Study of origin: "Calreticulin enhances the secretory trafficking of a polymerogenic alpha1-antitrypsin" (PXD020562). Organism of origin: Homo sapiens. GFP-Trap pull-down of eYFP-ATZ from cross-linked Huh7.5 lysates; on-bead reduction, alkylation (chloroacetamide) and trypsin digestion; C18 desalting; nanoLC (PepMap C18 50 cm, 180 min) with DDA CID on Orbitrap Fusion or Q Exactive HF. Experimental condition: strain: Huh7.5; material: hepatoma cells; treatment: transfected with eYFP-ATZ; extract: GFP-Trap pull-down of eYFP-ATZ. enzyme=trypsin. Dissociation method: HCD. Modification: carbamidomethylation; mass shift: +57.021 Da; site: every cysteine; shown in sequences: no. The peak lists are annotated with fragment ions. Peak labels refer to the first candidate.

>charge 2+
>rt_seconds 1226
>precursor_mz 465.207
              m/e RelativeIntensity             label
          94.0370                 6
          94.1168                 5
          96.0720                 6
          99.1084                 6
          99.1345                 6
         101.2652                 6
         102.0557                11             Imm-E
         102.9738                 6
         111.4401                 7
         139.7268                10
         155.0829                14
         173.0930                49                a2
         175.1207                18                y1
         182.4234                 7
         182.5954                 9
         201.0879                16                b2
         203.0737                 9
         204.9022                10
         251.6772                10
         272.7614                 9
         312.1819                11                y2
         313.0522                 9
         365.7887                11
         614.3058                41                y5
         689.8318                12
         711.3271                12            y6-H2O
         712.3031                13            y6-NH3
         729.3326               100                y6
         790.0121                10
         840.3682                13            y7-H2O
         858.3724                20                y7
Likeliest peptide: AEDSNTHR 0.99
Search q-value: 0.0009 | Protein: Aspartate--tRNA ligase, cytoplasmic (DARS1, P14868) | Protein's organism: Homo sapiens | Order not fixed by the main ion series: S4-T6